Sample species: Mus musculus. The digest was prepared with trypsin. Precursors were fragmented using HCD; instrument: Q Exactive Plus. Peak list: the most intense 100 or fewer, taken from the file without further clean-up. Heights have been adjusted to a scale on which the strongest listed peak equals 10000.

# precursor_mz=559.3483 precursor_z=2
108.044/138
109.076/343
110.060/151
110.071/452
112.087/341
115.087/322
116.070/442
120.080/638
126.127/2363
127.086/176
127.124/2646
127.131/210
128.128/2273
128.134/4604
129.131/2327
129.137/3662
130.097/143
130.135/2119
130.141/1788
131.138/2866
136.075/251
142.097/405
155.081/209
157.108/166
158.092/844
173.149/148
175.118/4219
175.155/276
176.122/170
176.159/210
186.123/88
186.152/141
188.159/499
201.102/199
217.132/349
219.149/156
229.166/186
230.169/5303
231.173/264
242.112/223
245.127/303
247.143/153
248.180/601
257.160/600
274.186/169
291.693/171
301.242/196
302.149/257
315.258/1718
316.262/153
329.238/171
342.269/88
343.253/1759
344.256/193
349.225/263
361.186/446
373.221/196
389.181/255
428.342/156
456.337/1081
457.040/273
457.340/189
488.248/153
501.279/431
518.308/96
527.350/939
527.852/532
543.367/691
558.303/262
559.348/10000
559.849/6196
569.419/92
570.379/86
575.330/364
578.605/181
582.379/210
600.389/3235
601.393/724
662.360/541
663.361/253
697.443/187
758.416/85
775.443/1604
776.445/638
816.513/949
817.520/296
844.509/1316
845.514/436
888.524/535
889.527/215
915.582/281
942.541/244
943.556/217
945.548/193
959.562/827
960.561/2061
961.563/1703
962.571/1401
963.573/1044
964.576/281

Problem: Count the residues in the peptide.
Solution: 8 amino acid residues.

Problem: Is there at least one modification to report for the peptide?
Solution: Yes. Reportable: a TMT 6/10/11-plex tag on the N-terminus.

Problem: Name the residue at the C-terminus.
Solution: Arginine, written R.

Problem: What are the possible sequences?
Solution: [TMT6plex]-ILSGPFVR (confidence 0.99)

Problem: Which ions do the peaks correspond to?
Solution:
- 559.348: prec 2+
- 559.849: prec 2+ iso1
- 230.169: intact tag
- 128.134: reporter ion
- 175.118: y1
- 129.137: reporter ion
- 600.389: b4
- 131.138: reporter ion
- 127.124: reporter ion
- 126.127: reporter ion
- 129.131: reporter ion
- 128.128: reporter ion
- 130.135: reporter ion
- 130.141: reporter ion
- 343.253: b1
- 315.258: a1
- 775.443: y7
- 844.509: b6
- 456.337: b2
- 816.513: a6
- 158.092: y1-NH3
- 601.393: b4 iso1
- 543.367: b3
- 776.445: y7 iso1
- 120.080: immonium F
- 257.160: y2-NH3
- 662.360: y6
- 845.514: b6 iso1
- 501.279: y4-NH3
- 575.330: y5
- 217.132: internal-PF-CO
- 112.087: immonium R-NH3
- 245.127: internal-PF
- 817.520: a6 iso1
- 231.173: intact tag iso1
- 302.149: internal-GPF
- 389.181: internal-SGPF
- 663.361: y6 iso1
- 242.112: internal-SGP
- 127.131: reporter ion
- 582.379: b4-H2O
- 155.081: internal-GP
- 344.256: b1 iso1
- 457.340: b2 iso1
- 697.443: b5
- 127.086: internal-GP-CO
- 176.122: y1 iso1
- 274.186: y2
- 157.108: y1-H2O
- 219.149: internal-FV-CO
- 428.342: a2
- 316.262: a1 iso1
- 247.143: internal-FV
- 518.308: y4
- 758.416: y7-NH3

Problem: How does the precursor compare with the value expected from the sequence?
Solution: The theoretical value, m/z 559.3502, yields a relative error of -3.4 ppm.